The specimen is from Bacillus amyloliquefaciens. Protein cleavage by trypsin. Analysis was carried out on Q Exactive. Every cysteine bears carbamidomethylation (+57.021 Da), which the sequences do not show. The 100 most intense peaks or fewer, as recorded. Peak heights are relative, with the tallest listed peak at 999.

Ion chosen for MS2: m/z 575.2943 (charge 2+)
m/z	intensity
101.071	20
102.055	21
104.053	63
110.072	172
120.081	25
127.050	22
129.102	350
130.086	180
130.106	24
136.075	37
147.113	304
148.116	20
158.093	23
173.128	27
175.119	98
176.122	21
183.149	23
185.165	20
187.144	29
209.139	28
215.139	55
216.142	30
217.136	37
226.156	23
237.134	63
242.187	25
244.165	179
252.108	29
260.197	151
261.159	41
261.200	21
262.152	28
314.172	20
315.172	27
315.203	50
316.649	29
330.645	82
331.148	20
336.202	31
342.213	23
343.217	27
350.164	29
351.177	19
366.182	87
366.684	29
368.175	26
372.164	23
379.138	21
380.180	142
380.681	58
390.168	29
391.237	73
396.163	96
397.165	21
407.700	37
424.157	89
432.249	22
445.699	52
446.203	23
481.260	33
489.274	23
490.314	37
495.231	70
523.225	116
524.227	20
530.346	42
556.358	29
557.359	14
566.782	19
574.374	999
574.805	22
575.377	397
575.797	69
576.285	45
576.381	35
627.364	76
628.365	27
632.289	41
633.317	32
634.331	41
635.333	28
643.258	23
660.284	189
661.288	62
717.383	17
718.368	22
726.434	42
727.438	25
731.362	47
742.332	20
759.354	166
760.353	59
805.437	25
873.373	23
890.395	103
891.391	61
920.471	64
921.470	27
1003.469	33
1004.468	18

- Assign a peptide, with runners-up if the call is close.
  GDNHVHVMIK [near certain]

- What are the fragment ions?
  104.053 = imm M | 110.072 = imm H | 129.102 = y1-H2O | 130.086 = y1-NH3 | 130.106 = y1-H2O isotope | 147.113 = y1 | 148.116 = y1 isotope | 209.139 = int. HV-CO | 237.134 = int. HV | 242.187 = y2-H2O | 252.108 = int. NH | 260.197 = y2 | 261.200 = y2 isotope | 330.645 = b6++ | 331.148 = b6++ isotope | 336.202 = int. VHV | 351.177 = int. NHV | 368.175 = int. HVM | 380.180 = b7++ | 380.681 = b7++ isotope | 391.237 = y3 | 396.163 = a4 | 397.165 = a4 isotope | 424.157 = b4 | 432.249 = y7++ | 445.699 = b8++ | 446.203 = b8++ isotope | 481.260 = int. HVMI | 489.274 = y8++ | 495.231 = a5 | 523.225 = b5 | 524.227 = b5 isotope | 566.782 = p-NH3++ | 627.364 = y5 | 628.365 = y5 isotope | 632.289 = a6 | 643.258 = b6-NH3 | 660.284 = b6 | 661.288 = b6 isotope | 726.434 = y6 | 727.438 = y6 isotope | 731.362 = a7 | 742.332 = b7-NH3 | 759.354 = b7 | 760.353 = b7 isotope | 873.373 = b8-NH3 | 890.395 = b8 | 891.391 = b8 isotope | 1003.469 = b9 | 1004.468 = b9 isotope

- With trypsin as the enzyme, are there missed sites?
  No.

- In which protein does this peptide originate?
  DUF47 domain-containing protein (BKP66_03005, A0A1Y0XAG1), residues 52 to 61.

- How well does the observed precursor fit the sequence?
  That is an error of -1.8 ppm, since the calculated m/z is 575.2953.

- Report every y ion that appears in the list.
  y1, y2, y3, y5, y6, y7 and y8.